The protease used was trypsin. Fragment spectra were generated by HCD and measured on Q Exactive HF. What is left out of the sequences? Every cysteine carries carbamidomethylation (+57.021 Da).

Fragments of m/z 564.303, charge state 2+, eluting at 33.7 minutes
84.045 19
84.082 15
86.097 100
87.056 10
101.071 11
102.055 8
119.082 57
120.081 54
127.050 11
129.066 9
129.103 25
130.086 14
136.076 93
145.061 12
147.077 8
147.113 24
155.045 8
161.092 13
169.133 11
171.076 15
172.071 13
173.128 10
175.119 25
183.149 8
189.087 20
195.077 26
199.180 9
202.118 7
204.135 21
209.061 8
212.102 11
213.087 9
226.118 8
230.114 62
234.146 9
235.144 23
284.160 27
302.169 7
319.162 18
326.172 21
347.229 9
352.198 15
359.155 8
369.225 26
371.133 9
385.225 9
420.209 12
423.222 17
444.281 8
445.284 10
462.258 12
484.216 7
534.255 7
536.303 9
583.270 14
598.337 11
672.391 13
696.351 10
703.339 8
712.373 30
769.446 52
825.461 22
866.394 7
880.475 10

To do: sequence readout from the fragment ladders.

The precursor's neutral mass is 1126.591 Da, given m/z 564.303 and charge 2+.

y-ion ladder, read starting at the C-terminus, from H2O plus a proton (19.018):
y1 147.113: +128.095 = K
y2 234.146: +87.033 = S
y3 347.229: +113.083 = L/I
y4 462.258: +115.029 = D
y6 672.391: +210.133 = perhaps L/I + P (order unknown)
y7 769.446: +97.055 = P
From the last y ion to the intact peptide (MH+): 358.15 = a gap (residues unknown)

b ions, from the N-terminus, starting at a proton (1.007):
b2 230.114: +229.107 = perhaps Q + T (order unknown)
b3 359.155: +129.041 = E

Together the steps give <229.107>EP<210.133>DLSK, with each open stretch written as its mass. Any L could be I.

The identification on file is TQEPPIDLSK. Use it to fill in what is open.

Gap 229.107 -> TQ (229.106)
Gap 210.133 -> PI (210.137)
Whole peptide: calculated 1126.587 Da, measured 1126.591.

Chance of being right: 0.99
Matched peaks: imm E-H2O = 84.045, imm K-NH3 = 84.082, imm L/I = 86.097, imm Q = 101.071, imm E = 102.055, y1-H2O = 129.103, y1-NH3 = 130.086, y1 = 147.113, a2 = 202.118, b2-H2O = 212.102, b2-NH3 = 213.087, b2 = 230.114, y2 = 234.146, internal PID = 326.172, y3 = 347.229, b3 = 359.155, y7^2+ = 385.225, internal PPID = 423.222, y4 = 462.258, y6 = 672.391, y7 = 769.446, y8-H2O = 880.475